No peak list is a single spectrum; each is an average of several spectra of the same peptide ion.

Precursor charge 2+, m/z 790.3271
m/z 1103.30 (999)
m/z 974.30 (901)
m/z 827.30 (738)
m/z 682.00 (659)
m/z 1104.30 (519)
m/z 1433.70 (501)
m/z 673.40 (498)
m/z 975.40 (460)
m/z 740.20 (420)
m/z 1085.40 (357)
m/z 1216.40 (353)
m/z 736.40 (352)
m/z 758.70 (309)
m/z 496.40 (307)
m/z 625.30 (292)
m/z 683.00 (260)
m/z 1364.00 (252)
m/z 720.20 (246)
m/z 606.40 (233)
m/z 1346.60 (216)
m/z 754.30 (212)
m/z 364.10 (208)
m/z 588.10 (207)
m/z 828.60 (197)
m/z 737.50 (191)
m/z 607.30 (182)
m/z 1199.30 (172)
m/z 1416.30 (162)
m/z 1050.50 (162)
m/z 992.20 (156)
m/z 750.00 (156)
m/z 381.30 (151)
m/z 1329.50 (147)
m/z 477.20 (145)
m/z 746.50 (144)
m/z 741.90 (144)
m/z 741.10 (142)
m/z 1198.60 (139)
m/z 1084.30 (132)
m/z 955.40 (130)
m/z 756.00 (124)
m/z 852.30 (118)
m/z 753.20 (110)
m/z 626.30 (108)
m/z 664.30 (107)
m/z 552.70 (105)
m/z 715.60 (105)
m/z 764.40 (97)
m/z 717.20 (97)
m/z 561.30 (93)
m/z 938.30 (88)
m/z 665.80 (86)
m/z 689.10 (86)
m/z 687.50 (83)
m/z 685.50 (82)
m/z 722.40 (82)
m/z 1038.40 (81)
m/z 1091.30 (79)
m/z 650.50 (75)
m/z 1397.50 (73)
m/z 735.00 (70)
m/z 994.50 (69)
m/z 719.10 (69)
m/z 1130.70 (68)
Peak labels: y3 +FSK = 381.30, y4 +D = 496.40, y5 +E = 625.30, y6 +D = 740.20, y7 +S = 827.30, y8 +M(ox) = 974.30, y9 +E = 1103.30, y10 +L = 1216.40, b3 +SEF = 364.10, b4 +L = 477.20, b5 +E = 606.40, b6 +M(ox) = 753.20, b8 +SD = 955.40, b9 +E = 1084.30, b10 +D = 1199.30, b12 +FS = 1433.70, b11 or y11-17 = 1346.60, y5 M+1 = 626.30, y6 M+1 = 741.10, y8 M+1 = 975.40, y9 M+1 = 1104.30
Best hit: SEFLEM(ox)SDEDFSK
Confidence: high, 99%
Modified residues: oxidation on M6
Molecular formula: C67H98N14O28S
Matched intensity: 51%
Bonds covered: 9 of 12
Protein match: Putative zinc protease mug138 (mug138, O14077)
Residues the ladder does not order: S1-F3, F11-S12

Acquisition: Sample origin: Schizosaccharomyces pombe. Precursors were fragmented using CID. Fragment m/z values are accurate only to about 0.5.